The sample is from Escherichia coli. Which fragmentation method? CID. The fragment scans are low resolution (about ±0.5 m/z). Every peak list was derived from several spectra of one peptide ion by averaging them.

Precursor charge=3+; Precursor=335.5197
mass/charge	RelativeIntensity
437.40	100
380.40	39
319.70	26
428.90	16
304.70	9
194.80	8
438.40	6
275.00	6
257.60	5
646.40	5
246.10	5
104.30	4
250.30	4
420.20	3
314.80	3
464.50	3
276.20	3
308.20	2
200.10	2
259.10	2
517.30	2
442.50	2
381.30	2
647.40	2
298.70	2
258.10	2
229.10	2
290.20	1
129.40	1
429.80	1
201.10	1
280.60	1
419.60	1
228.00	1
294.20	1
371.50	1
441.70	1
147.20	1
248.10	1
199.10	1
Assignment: MNIEELKK, probability 0.99
Formula: C43H77N11O14S
Calculated mass: 1003.5372 Da
Backbone bonds with an ion: 6 of 7
Species: Escherichia coli
Order not fixed by the main ion series: none
Annotation: 275.00 y2, 194.80 y3^2, 517.30 y4, 259.10 y4^2, 646.40 y5, 380.40 y6^2, 437.40 y7^2, 246.10 b2, 250.30 y4-18^2, 314.80 y5-18^2, 647.40 y5 M+1